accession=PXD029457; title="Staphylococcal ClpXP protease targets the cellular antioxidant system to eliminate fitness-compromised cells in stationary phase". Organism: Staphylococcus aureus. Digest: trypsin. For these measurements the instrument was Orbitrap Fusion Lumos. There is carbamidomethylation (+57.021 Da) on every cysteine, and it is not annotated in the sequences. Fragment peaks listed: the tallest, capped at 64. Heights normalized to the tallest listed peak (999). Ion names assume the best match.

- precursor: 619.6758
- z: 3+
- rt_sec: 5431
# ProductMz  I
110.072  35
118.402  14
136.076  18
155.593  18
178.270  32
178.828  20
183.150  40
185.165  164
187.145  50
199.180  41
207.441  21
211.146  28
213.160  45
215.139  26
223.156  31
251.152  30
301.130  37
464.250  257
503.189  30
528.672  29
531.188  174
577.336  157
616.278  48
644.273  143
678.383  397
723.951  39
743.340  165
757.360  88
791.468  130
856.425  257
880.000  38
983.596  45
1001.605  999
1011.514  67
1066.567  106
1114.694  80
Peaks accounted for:
y4	464.25
y5 +I	577.34
y6 +T	678.38
y7 +I	791.47
y9 +PI	1001.61
y10 +I	1114.69
b2 +VI	213.16
b6	743.34
b7 +I	856.43
b9 +PI	1066.57
y9-18	983.60
a2	185.17
internal IP-28	183.15
internal IT-28	187.15
internal IP	211.15
internal IT	215.14
internal HI-28	223.16
internal HI	251.15
internal YH	301.13
internal DDYH	531.19
imm H	110.07
imm Y	136.08
First choice: VIDDYHIPIITITSTR
Match confidence: 0.90
Mods: none; Calculated mass: 1856.0044 Da; Error: +0.6 ppm; Bonds covered: 7 of 15; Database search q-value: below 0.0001; Stretches of unproven order: V1-I2, D3-H6, P8-I9, T13-R16